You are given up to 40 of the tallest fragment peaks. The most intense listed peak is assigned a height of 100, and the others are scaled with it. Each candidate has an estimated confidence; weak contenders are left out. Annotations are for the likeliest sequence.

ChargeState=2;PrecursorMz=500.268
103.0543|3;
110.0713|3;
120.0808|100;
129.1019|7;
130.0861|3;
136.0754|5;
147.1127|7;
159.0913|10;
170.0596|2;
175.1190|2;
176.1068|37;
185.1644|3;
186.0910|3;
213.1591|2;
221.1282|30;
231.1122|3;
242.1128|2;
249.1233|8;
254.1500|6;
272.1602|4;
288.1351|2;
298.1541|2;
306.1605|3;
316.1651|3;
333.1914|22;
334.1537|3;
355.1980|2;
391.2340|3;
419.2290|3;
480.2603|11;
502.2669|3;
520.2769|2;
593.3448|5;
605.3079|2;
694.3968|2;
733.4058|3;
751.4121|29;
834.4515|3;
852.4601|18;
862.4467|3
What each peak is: y1 +K (147.11) | y2 +W (333.19) | y3 +F (480.26) | y4 +L (593.34) | y5 +T (694.40) | y6 +G (751.41) | y7 +T (852.46) | b2 +FT (249.12) | b5 +GTL (520.28) | y1-H2O (129.10) | y1-NH3 (130.09) | y2-NH3 (316.17) | y6-H2O (733.41) | y7-H2O (834.45) | b2-H2O (231.11) | b3-H2O (288.14) | b5-H2O (502.27) | a2 (221.13) | GTL-H2O internal (254.15) | GTL internal (272.16) | FW-CO internal (306.16) | FW internal (334.15) | GTLF internal (419.23) | Imm-F (120.08) | Imm-W (159.09)
Possible peptides:
  FTGTLFWK [confident, 99%]
Elemental formula: C51H70N10O11
Bond coverage: 7 of 7
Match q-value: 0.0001
Protein: Phospholipid-transporting ATPase IC (Atp8b1, Q148W0)
Location: 275-282
Measured neutral mass: 998.521 Da
Order taken from the database: none

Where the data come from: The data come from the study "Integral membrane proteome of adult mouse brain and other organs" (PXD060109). The sample comes from Mus musculus. Enzyme: trypsin.